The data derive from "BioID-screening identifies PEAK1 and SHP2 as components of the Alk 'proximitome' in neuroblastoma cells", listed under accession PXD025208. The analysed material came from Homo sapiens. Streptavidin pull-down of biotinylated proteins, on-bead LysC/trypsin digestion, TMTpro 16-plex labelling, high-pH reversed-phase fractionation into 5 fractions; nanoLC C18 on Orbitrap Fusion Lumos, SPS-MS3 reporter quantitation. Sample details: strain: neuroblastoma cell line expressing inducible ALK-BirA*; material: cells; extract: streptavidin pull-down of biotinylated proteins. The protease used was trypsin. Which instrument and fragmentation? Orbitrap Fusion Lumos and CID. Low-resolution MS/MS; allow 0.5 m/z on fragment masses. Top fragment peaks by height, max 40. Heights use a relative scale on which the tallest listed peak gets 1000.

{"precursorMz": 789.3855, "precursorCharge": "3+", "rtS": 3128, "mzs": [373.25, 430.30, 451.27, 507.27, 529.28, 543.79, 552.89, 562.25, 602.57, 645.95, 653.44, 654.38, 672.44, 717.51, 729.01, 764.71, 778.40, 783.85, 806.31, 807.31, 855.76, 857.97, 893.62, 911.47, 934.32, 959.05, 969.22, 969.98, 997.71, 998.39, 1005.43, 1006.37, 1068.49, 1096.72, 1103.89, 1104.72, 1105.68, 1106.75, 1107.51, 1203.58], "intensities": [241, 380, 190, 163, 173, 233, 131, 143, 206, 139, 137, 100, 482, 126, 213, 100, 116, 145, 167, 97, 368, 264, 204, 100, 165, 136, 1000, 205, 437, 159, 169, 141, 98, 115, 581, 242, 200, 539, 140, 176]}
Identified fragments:
| m/z | ion |
|---|---|
| 373.25 | y3 |
| 430.30 | y4 |
| 529.28 | y5 |
| 552.89 | b9^2+ |
| 562.25 | b3 |
| 602.57 | b10^2+ |
| 645.95 | b11^2+ |
| 672.44 | b12-H2O^2+ |
| 806.31 | y7 |
| 807.31 | y7 M+1 |
| 855.76 | b15^2+ |
| 934.32 | y8 |
| 969.22 | b17^2+ |
| 997.71 | b18^2+ |
| 1005.43 | y9 |
| 1096.72 | b20^2+ |
| 1203.58 | b10 |
Rank 1: (+304.21)-GAEPETGSAVSAAQC(+45.99)QVGPTR (90%)
Formula: C90[13C]7H161N27[15N]2O35S2 | Mass error: +0.8 ppm | Share of listed intensity explained: 50% | Bond coverage: 12 of 20 | Precursor neutral mass: 2365.135 Da | Order taken from the database: G1-E3, P4-A9, P19-T20